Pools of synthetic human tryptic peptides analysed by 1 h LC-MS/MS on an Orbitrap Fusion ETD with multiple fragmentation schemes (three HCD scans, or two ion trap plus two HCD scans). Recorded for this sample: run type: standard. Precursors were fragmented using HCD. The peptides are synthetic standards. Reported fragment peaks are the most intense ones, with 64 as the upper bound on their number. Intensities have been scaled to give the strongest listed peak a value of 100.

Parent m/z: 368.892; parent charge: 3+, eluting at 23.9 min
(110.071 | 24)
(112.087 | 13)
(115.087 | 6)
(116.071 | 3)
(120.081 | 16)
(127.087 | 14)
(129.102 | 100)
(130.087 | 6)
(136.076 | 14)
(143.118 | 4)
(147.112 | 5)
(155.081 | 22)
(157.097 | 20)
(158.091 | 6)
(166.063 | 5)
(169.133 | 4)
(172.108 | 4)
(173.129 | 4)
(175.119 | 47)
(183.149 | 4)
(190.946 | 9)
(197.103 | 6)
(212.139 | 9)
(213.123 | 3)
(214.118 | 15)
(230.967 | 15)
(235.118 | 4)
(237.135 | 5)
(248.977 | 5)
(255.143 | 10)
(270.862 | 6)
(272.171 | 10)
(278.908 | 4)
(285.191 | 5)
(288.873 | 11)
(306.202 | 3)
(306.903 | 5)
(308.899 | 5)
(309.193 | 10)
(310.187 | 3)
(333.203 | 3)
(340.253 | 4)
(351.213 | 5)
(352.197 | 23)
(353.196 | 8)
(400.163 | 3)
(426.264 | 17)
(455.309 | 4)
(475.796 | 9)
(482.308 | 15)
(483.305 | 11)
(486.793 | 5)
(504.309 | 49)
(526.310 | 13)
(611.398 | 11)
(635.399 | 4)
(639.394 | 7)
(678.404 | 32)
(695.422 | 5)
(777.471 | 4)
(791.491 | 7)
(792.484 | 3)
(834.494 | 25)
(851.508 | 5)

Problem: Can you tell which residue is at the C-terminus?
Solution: Arginine [R].

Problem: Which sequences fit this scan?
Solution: PGVGVGRLPPR
ID confidence: secure
Competing matches: none in contention

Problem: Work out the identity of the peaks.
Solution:
112.087 → Imm-R-NH3
127.087 → a2
155.081 → b2
158.091 → y1-NH3
175.119 → y1
214.118 → int(GVG)
255.143 → y2-NH3
272.171 → y2
351.213 → y3-H2O
352.197 → y3-NH3
426.264 → y8^2+
475.796 → y9^2+
482.308 → y4
504.309 → y10^2+
678.404 → y6-NH3
777.471 → y7-NH3
834.494 → y8-NH3